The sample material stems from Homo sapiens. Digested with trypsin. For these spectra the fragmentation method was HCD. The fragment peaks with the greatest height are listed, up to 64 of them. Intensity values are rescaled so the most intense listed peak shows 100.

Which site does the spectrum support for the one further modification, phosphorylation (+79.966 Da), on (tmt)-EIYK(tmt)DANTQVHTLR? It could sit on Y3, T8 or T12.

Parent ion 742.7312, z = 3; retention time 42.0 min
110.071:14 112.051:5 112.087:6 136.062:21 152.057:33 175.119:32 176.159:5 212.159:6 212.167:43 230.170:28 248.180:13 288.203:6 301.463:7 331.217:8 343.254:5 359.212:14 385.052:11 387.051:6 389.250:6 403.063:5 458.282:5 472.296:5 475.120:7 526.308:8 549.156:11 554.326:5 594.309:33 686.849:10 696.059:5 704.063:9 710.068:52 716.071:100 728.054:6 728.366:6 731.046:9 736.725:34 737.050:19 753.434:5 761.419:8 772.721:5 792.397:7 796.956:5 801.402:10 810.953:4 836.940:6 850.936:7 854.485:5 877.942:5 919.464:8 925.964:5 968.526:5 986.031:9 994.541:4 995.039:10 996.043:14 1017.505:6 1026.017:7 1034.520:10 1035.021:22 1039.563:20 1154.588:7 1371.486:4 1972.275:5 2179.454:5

The peptide is (tmt)-EIY(ph)K(tmt)DANTQVHTLR; the site is Y3. It is Y3, and not T8, that fits b5^2+ at 594.309, b7^2+ at 686.849 and y9 at 1039.563. Evidence: b5^2+ at 594.309, b7^2+ at 686.849 and y9 at 1039.563. Fits Y3. Does not fit T12.

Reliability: 0.99
Matched peaks:
110.07	Imm-H
112.09	Imm-R-17
175.12	y1
230.17	cleaved tag
288.20	y2
331.22	a1
359.21	b1
389.25	y3
472.30	b2
526.31	y4
594.31	b5^2+
686.85	b7^2+
710.07	precursor-98^3+
728.37	b8-18^2+
736.73	precursor-18^3+
737.05	precursor-17^3+
753.43	y6
792.40	b9-18^2+
801.40	b9^2+
850.94	b10^2+
854.49	y7
877.94	y12^2+
919.46	b11^2+
925.96	y13-17^2+
968.53	y8
1039.56	y9
1154.59	y10